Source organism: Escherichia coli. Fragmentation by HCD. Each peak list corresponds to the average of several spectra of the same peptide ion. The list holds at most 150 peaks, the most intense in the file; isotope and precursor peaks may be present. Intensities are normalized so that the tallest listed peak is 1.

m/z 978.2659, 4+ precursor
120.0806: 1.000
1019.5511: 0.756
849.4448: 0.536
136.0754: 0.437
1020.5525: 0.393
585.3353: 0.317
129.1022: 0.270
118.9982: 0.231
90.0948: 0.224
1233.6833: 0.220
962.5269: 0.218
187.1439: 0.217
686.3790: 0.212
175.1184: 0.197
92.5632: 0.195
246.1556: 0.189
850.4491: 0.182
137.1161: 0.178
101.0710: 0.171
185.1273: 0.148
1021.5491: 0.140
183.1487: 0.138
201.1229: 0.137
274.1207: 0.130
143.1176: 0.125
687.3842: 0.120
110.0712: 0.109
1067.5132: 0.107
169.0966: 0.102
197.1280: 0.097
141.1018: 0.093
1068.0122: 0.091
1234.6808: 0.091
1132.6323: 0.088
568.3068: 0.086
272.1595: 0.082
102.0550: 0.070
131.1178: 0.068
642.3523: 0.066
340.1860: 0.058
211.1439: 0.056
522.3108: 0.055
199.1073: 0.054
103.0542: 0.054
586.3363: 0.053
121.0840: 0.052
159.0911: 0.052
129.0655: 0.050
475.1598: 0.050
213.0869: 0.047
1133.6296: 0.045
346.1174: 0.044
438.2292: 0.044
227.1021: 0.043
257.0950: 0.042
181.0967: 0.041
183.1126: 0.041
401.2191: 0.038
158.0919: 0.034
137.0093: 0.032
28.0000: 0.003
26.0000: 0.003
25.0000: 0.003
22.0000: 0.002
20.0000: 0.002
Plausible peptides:
- IC[+57.0215]GGAENVVKTETQQTFVNGLLGFITLGIYTPLEAR (confidence 90%)
PTMs: carbamidomethylation on C2
Formula: C175H281N45O54S
Calculated monoisotopic mass: 3909.0346 Da
Matched intensity: 70%
Backbone bonds with an ion: 11 of 35
Protein: Prophage lipoprotein Bor homolog (borD, P77330)
Location: 57-92
Fragment assignments:
101.0710 Q immonium
102.0550 E immonium
120.0806 F immonium
121.0840 F immonium 13C
129.0655 int(GA)
136.0754 Y immonium
158.0919 y1-NH3
175.1184 y1
181.0967 int(TP-H2O)
183.1487 int(PL-CO)
199.1073 int(TP)
211.1439 int(PL)
246.1556 y2
272.1595 int(TLG)
274.1207 b2
340.1860 int(PLE)
346.1174 int(C[+57.0215]GGA)
568.3068 y5-NH3
585.3353 y5
586.3363 y5 13C
686.3790 y6
687.3842 y6 13C
849.4448 y7
850.4491 y7 13C
962.5269 y8
1019.5511 y9
1020.5525 y9 13C
1021.5491 y9 13C2
1067.5132 b20^2
1068.0122 b20^2 13C
1132.6323 y10
1133.6296 y10 13C
1233.6833 y11
1234.6808 y11 13C